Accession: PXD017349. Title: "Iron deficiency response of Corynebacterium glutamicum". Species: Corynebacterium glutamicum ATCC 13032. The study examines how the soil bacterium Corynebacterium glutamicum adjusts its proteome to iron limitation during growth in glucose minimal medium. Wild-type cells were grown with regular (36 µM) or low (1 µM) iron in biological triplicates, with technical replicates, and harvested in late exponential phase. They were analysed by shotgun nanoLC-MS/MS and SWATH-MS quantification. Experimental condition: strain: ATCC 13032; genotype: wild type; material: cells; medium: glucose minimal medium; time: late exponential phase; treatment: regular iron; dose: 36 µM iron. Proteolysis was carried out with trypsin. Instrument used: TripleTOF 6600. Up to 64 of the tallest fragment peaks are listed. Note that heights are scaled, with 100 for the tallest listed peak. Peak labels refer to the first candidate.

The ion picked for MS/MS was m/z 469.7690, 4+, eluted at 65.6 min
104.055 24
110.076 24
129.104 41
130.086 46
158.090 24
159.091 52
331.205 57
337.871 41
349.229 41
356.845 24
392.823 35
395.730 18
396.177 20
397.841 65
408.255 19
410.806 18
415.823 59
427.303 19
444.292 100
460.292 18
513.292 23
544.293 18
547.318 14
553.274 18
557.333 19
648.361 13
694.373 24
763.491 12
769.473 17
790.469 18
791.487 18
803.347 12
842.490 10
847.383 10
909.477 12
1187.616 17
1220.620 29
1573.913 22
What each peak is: {"y3 +GVR": 331.205, "y4 +L": 444.292, "b7": 790.469, "b7²⁺": 395.730, "b10 +WED": 1220.620, "y1-NH3": 158.090, "b9-H2O²⁺": 544.293, "Imm-W": 159.091}
Suggested sequence: RKAVTPHWEDVLLGVR 90%
Modifications: none
Elemental formula: C85H138N26O22
Monoisotopic mass: 1875.0479 Da
Bonds covered: 4 of 15
Taxon: Corynebacterium glutamicum
Order not shown by the fragments: R1-H7, W8-D10, V11-L12, G14-R16